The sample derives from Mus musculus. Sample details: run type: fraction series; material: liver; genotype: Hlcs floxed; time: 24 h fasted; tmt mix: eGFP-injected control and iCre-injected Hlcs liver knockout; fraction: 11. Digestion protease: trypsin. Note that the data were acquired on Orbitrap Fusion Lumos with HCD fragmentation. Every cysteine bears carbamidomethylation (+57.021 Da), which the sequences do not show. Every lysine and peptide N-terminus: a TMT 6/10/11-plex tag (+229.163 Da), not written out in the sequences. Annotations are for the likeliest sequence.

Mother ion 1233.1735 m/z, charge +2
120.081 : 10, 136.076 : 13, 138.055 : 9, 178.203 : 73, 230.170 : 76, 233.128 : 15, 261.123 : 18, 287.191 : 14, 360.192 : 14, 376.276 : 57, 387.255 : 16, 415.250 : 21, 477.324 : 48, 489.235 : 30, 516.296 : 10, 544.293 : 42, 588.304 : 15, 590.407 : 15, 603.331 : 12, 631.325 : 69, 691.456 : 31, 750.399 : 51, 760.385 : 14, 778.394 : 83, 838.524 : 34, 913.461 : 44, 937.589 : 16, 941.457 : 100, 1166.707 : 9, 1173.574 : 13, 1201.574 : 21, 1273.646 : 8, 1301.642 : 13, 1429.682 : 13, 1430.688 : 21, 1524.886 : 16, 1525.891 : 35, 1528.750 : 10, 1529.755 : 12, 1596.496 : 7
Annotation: y1 = 376.28 | y2 = 477.32 | y3 = 590.41 | y4 = 691.46 | y5 = 838.52 | y6 = 937.59 | y11 = 1524.89 | b1 = 287.19 | b2 = 415.25 | b3 = 544.29 | b4 = 631.33 | b5 = 778.39 | b6 = 941.46 | b8 = 1201.57 | b10 = 1429.68 | b11 = 1528.75 | b5-H2O = 760.39 | a2 = 387.26 | a3 = 516.30 | a4 = 603.33 | a5 = 750.40 | a6 = 913.46 | a8 = 1173.57 | internal YP-CO = 233.13 | internal YP = 261.12 | internal PYV = 360.19 | internal PYVE = 489.24 | internal PYVEV = 588.30 | F immonium = 120.08 | Y immonium = 136.08 | cleaved tag = 230.17 | b10 13C = 1430.69 | b11 13C = 1529.76
Top hit: GQESFYPYVEVVFTITK
Certainty: 99%
Other contenders: none
Molecular formula: C112[13C]8H179N21[15N]2O32; Explained intensity: 86%; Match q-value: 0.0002; Protein: 5-hydroxyisourate hydrolase (Urah, Q9CRB3); Precursor neutral mass: 2464.332 Da